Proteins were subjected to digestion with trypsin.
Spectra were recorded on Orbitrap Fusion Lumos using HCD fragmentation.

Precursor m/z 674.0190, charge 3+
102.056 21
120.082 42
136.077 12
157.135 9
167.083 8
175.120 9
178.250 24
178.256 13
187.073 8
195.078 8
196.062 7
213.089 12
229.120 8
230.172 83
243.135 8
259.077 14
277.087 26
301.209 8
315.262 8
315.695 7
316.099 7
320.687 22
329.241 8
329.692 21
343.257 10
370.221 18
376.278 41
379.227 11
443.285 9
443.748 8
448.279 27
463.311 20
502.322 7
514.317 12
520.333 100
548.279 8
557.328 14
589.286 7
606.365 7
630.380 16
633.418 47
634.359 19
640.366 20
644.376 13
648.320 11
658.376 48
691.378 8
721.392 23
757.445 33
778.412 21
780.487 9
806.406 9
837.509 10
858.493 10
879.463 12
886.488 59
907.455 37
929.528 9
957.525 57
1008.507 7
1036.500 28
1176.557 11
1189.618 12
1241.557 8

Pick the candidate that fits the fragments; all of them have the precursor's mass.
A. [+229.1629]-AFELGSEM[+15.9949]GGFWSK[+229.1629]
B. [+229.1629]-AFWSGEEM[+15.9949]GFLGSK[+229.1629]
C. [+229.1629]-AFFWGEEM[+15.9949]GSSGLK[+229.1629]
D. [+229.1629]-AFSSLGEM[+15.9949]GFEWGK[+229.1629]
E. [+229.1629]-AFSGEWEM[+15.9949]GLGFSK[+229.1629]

[+229.1629]-AFWSGEEM[+15.9949]GFLGSK[+229.1629], candidate B.

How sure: 0.99
Labelled peaks:
| m/z | ion |
|---|---|
| 376.278 | y1 |
| 463.311 | y2 |
| 520.333 | y3 |
| 633.418 | y4 |
| 780.487 | y5 |
| 837.509 | y6 |
| 301.209 | b1 |
| 448.279 | b2 |
| 634.359 | b3 |
| 721.392 | b4 |
| 778.412 | b5 |
| 907.455 | b6 |
| 1036.500 | b7 |
| 502.322 | y3-H2O |
| 1176.557 | b9-CH4SO |
| 606.365 | a3 |
| 879.463 | a6 |
| 1008.507 | a7 |
| 102.056 | immonium E |
| 120.082 | immonium F |
| 230.172 | intact tag |